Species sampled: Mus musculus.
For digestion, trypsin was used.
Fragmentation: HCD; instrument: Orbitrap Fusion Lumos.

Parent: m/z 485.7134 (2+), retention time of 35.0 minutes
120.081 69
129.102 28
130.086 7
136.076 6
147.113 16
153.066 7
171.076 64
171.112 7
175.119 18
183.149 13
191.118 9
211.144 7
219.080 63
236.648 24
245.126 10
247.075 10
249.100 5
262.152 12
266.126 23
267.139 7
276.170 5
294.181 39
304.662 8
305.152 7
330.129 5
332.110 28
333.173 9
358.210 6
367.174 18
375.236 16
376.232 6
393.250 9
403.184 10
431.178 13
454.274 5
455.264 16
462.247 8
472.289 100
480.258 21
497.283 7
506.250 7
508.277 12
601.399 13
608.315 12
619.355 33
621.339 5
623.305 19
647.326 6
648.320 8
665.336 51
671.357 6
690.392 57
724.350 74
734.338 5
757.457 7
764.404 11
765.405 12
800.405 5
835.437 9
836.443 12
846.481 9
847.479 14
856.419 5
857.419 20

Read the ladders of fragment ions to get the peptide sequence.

Since the precursor at m/z 485.7134 has charge 2+, its neutral mass is 969.412 Da.

y ladder as read from the C-terminus, with water plus a proton (19.018) as the base:
y1 147.113: +128.095 = K
y2 294.181: +147.068 = F
y3 393.250: +99.069 = V
y4 508.277: +115.027 = D
y5 623.305: +115.028 = D
y6 724.350: +101.045 = T
Whole peptide (MH+) minus the last y ion: 246.07 = tentatively D + M, order unknown

So far the sequence reads (246.07 Da)TDDVFK, with masses in place of the unread parts.

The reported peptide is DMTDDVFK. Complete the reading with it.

246.07: DM, 246.067 by calculation
Peptide mass: 969.411 Da (calculated).

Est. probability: 99%
Annotated peaks:
imm(F)	120.081
y1-H2O	129.102
y1-NH3	130.086
y1	147.113
a2	219.080
b2	247.075
y2-H2O	276.170
y2	294.181
internal-DDV	330.129
internal-TDD	332.110
y3	393.250
internal-TDDV	431.178
y4	508.277
y5	623.305
y6	724.350